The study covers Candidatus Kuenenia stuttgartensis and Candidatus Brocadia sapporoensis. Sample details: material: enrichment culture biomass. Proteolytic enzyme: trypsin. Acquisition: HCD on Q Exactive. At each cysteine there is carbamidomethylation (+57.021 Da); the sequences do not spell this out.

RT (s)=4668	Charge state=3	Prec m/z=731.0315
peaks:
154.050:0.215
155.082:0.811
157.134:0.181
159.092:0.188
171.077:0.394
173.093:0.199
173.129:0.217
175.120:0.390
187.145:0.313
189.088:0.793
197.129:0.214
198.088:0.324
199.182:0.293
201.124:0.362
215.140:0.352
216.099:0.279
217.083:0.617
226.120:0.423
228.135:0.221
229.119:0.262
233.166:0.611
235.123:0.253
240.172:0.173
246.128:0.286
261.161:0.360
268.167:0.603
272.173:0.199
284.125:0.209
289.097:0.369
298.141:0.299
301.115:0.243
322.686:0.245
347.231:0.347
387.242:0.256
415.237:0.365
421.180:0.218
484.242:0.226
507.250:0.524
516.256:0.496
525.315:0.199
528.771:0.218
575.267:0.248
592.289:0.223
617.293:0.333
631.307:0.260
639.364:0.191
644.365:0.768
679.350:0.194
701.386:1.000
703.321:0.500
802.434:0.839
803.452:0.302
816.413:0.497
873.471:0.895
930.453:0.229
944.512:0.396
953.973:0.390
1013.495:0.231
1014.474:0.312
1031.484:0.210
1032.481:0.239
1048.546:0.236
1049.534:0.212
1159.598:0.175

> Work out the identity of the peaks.
347.231,y3
644.365,y6
322.686,y6++
701.386,y7
802.434,y8
873.471,y9
944.512,y10
1159.598,y12
217.083,b2
484.242,b5
631.307,b6
1032.481,b9
1014.474,b9-H2O
189.088,a2
226.120,internal-GPA
268.167,internal-PGL
284.125,internal-EPG
298.141,internal-PAE
415.237,internal-PGLF
575.267,internal-PGLFC

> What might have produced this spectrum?
SEPGLFCQINTAATGPAETVK
Certainty: 0.99